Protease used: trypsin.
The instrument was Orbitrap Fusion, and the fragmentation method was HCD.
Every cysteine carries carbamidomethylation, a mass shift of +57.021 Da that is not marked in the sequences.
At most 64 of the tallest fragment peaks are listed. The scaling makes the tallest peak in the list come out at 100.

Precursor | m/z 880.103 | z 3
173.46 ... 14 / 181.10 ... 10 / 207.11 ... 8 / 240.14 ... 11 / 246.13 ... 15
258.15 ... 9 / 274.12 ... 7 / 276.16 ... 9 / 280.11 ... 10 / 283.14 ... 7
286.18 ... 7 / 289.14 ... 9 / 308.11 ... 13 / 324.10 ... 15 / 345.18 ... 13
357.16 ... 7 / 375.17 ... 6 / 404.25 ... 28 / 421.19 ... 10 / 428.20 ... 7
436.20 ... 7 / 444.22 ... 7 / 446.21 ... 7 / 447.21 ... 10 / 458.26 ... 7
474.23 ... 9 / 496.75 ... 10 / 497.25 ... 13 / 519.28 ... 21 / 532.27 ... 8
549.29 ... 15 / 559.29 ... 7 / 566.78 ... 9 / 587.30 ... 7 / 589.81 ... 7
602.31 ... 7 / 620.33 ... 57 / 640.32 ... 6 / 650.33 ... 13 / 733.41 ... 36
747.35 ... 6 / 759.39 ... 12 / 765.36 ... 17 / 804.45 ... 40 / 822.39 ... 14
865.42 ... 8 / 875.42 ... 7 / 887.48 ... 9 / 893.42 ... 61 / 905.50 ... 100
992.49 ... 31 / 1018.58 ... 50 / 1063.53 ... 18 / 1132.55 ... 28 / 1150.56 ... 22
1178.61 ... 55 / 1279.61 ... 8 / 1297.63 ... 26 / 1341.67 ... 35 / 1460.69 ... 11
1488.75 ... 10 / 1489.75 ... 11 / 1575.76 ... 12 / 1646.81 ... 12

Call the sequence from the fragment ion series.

Since the precursor at m/z 880.103 has charge 3+, its neutral mass is 2637.287 Da.

For the y series, read from the C-terminus and start from water plus a proton (19.018):
y2 276.16: +257.14 = tentatively E + K, or R + T, order unknown
y3 404.25: +128.09 = K
y4 519.28: +115.03 = D
y5 620.33: +101.05 = T
y6 733.41: +113.08 = L/I
y7 804.45: +71.04 = A
y8 905.50: +101.05 = T
y9 1018.58: +113.08 = L/I
y10 1178.61: +160.03 = C(+57.02)
y11 1341.67: +163.06 = Y
y12 1488.75: +147.08 = F
y13 1575.76: +87.01 = S
y14 1646.81: +71.05 = A
Mass difference, last y ion to MH+: 991.48 = an open gap

b ions read from the N-terminal end; the starting point is a proton (1.007):
b2 289.14: +288.13 = tentatively C(+57.02) + K, order unknown
b3 436.20: +147.06 = F
b4 549.29: +113.09 = L/I
b5 650.33: +101.04 = T
b6 765.36: +115.03 = a gap consistent with D
b7 822.39: +57.03 = G
b8 893.42: +71.03 = A
b9 992.49: +99.07 = V
b10 1063.53: +71.04 = A
b11 1150.56: +87.03 = S
b12 1297.63: +147.07 = F
b13 1460.69: +163.06 = Y

Result: [288.13 Da]FLT[115.03 Da]GAVASFYCLTALTDK[257.14 Da], incomplete where a mass is shown. Any L could be I.

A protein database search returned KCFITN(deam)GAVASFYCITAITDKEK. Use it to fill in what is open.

288.13: KC(cam), 288.126 by calculation
115.03: N(deam), 115.027 by calculation
257.14: EK, 257.138 by calculation
The whole peptide comes to 2637.282 Da, against 2637.287 measured.

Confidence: 0.98
Assigned peaks: y2-H2O (258.15); y2 (276.16); int. CF-CO (280.11); int. ITA (286.18); b2 (289.14); int. CF (308.11); int. YC (324.10); int. TDK (345.18); int. CIT-H2O (357.16); int. CIT (375.17); y3 (404.25); int. CFI (421.19); b3 (436.20); b8²⁺ (447.21); int. ITDK (458.26); b9²⁺ (496.75); y4 (519.28); b10²⁺ (532.27); b4 (549.29); b11-H2O²⁺ (566.78); y10²⁺ (589.81); y5-H2O (602.31); y5 (620.33); b12-H2O²⁺ (640.32); b5 (650.33); y6 (733.41); b6-H2O (747.35); b6 (765.36); y7 (804.45); b7 (822.39); a8 (865.42); b8-H2O (875.42); y8-H2O (887.48); b8 (893.42); y8 (905.50); b9 (992.49); y9 (1018.58); b10 (1063.53); b11-H2O (1132.55); b11 (1150.56); y10 (1178.61); b12-H2O (1279.61); b12 (1297.63); y11 (1341.67); b13 (1460.69); y12 (1488.75); y12 iso1 (1489.75); y13 (1575.76); y14 (1646.81)